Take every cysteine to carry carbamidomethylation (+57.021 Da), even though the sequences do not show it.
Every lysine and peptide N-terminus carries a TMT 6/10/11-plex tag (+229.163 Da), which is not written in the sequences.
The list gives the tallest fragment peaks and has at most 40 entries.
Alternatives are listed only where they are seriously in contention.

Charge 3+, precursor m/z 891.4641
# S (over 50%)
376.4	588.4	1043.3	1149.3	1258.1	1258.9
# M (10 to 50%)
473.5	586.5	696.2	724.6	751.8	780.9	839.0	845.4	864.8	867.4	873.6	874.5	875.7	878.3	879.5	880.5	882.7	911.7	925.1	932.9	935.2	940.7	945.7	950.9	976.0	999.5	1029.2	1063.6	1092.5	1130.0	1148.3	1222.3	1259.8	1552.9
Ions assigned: 1043.3 [b13²⁺] | 1149.3 [b15²⁺] | 588.4 [y3] | 376.4 [y1] | 473.5 [y4²⁺] | 1063.6 [y14²⁺] | 696.2 [y8²⁺] | 864.8 [b12²⁺] | 935.2 [y12²⁺] | 999.5 [y13²⁺] | 945.7 [y4]
Suggested sequence: WMEQFEMAMSNIKPDK - confident
Chemical formula: C111[13C]12H193N24[15N]3O32S3
Theoretical neutral mass: 2671.3781 Da
Bond coverage: 7 of 15
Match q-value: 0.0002
From protein: Guanine nucleotide exchange factor VAV2 (VAV2, P52735)
Location: 503-518
Protein's organism: Homo sapiens
Measured neutral mass: 2671.370 Da

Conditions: The sample was obtained from Homo sapiens. Protease: trypsin. Instrument = Orbitrap Fusion Lumos; fragmentation = CID. MS2 resolution: low (0.5 m/z tolerance).